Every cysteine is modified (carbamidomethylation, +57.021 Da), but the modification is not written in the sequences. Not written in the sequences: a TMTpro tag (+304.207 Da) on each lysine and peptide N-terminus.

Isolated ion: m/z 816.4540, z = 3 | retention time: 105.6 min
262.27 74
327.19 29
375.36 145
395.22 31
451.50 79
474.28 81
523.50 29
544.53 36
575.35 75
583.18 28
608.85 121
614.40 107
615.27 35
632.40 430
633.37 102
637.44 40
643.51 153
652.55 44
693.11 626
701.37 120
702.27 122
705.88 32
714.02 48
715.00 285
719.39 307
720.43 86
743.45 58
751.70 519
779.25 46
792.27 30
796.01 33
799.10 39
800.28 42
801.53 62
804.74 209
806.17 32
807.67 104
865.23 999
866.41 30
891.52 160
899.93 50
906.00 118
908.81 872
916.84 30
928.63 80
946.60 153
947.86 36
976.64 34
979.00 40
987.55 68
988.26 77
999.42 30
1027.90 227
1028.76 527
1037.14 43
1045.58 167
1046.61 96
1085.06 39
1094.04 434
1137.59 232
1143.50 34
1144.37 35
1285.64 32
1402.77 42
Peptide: ILCEAPVESVVQVSGTVISR, probability 99%
Modified residues: only the fixed ones
Precursor mass error: -1.0 ppm
Explained intensity: 70%
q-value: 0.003
Organism: Homo sapiens
Measured neutral mass: 2446.340 Da
Residues the ladder does not order: I1-A5, P6-E8, S9-V10, Q12-V13
Matched peaks: 262.27 = y2, 375.36 = y3, 474.28 = y4, 523.50 = y10++, 575.35 = y5, 608.85 = b8++, 614.40 = y6-H2O, 615.27 = y6-H2O isotope, 632.40 = y6, 633.37 = y6 isotope, 693.11 = b10-H2O++, 701.37 = y7-H2O, 702.27 = b10++ or y7-NH3, 719.39 = y7, 720.43 = y7 isotope, 751.70 = b11++, 779.25 = y15++, 801.53 = y8-NH3, 865.23 = b13++, 891.52 = b5, 908.81 = b14++, 946.60 = y9, 987.55 = b16++, 1037.14 = b17++, 1045.58 = y10, 1046.61 = y10 isotope, 1094.04 = b18++, 1137.59 = b19++, 1285.64 = b9-H2O, 1402.77 = b10

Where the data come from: The sample was sourced from Homo sapiens. Sample details: material: cultured cells; health: pancreatic ductal adenocarcinoma (KRAS mutant); extract: total peptides (global proteome); multiplexed conditions: SCH772984 1 uM vs vehicle (DMSO), 1 h and 24 h; fraction: 8. Digestion of the proteins employed trypsin. Instrument: Orbitrap Fusion Lumos; fragmentation: CID. MS2 resolution: low (0.5 m/z tolerance).